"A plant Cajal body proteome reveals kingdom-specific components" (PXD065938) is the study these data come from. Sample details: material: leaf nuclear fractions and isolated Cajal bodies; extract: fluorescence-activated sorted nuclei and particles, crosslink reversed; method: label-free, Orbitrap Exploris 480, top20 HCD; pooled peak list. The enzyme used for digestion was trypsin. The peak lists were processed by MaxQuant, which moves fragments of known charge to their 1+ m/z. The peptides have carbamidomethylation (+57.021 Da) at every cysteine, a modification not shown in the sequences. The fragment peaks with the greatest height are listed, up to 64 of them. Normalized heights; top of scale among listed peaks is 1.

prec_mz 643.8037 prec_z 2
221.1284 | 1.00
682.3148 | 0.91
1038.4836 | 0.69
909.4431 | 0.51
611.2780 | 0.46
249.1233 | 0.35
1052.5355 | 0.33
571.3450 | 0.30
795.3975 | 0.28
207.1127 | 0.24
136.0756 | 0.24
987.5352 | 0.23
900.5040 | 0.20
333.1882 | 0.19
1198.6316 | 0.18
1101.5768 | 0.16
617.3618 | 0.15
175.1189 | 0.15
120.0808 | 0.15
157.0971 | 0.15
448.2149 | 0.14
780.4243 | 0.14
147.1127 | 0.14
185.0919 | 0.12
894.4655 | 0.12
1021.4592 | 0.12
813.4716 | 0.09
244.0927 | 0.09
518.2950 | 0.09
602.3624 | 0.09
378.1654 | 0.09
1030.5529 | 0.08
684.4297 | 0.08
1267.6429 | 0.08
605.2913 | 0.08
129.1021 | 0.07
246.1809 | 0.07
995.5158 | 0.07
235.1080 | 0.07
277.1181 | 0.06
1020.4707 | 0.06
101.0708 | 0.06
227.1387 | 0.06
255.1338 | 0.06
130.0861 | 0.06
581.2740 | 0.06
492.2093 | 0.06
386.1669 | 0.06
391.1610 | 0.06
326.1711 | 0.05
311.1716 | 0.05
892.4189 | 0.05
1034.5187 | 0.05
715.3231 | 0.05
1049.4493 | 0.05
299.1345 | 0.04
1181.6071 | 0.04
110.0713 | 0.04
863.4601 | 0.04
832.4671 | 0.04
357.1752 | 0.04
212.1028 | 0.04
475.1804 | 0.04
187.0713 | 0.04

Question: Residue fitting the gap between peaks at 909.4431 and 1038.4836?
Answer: The interval measures 129.0405 and matches glutamate (E), residue mass 129.0426.

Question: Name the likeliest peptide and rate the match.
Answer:
1. TFENLAYDASR (prob. 99%)

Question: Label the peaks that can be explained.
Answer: {"120.0808": "imm(F)", "136.0756": "imm(Y)", "175.1189": "y1", "187.0713": "DA internal", "207.1127": "AY-CO internal", "221.1284": "a2", "235.1080": "AY internal", "244.0927": "EN internal", "249.1233": "b2", "277.1181": "FE internal", "333.1882": "y3", "357.1752": "ENL internal", "378.1654": "b3", "391.1610": "FEN internal", "448.2149": "y4", "475.1804": "b4-NH3", "492.2093": "b4", "605.2913": "b5", "611.2780": "y5", "682.3148": "y6", "795.3975": "y7", "892.4189": "y8-NH3", "909.4431": "y8", "1020.4707": "y9-H2O", "1021.4592": "y9-NH3", "1038.4836": "y9"}

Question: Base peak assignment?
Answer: m/z 221.1284 is labelled a2, which refers to the first 2 residues (TF), charge 1+, minus CO.

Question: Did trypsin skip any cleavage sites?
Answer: It has none.

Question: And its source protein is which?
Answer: Protein TOPLESS-like (LOC104243280, A0A1U7Y468, Nicotiana sylvestris), residues 677 to 687 (other genes whose proteins hold it: 1).

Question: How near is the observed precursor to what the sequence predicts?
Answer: The error is -0.8 ppm relative to the theoretical m/z of 643.8042.